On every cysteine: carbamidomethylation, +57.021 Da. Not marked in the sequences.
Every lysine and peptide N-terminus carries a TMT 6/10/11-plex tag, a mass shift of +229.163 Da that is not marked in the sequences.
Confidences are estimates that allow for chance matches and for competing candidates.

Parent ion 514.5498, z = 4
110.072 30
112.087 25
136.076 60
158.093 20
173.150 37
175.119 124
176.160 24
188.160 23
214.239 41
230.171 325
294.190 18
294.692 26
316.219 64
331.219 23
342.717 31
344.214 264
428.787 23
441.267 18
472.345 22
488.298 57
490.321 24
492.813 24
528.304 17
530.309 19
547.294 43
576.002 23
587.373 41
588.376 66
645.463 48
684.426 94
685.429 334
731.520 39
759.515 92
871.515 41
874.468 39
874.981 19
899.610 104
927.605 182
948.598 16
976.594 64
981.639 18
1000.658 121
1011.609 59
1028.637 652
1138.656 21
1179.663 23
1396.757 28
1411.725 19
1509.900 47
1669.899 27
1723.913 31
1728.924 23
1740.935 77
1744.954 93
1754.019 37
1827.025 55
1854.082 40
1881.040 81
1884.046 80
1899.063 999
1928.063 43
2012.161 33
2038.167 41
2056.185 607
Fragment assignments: [(175.119, "y1 +R"), (331.219, "b1 +T"), (547.294, "b3 +SE"), (488.298, "b5^2+ +AK"), (1138.656, "b6 +Y"), (158.093, "y1-17"), (112.087, "imm R-17"), (136.076, "imm Y"), (230.171, "intact tag")]
Proposed sequence: TSEAKYQEKQR
Estimated confidence: fairly high, 90%
Mods: only the fixed ones | Precursor mass error: -1.4 ppm | Intensity explained: 12% | Taxon: Homo sapiens | Residues whose order the peaks leave open: S2-E3, A4-K5, Q7-Q10

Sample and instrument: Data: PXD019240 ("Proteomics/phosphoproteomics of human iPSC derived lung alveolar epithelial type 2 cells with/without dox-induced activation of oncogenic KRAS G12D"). The sample analysed here came from Homo sapiens. The sample: strain: iPSC line with NKX2-1 GFP and SFTPC tdTomato reporters; material: iPSC-derived alveolar epithelial type 2 cells; genotype: doxycycline-inducible KRAS G12D in AAVS1; extract: whole proteome; tmt mix: doxycycline vs vehicle. The protease used was trypsin. Analysis was carried out on Q Exactive HF-X. The software merged each recognised isotope cluster into one peak at charge 1.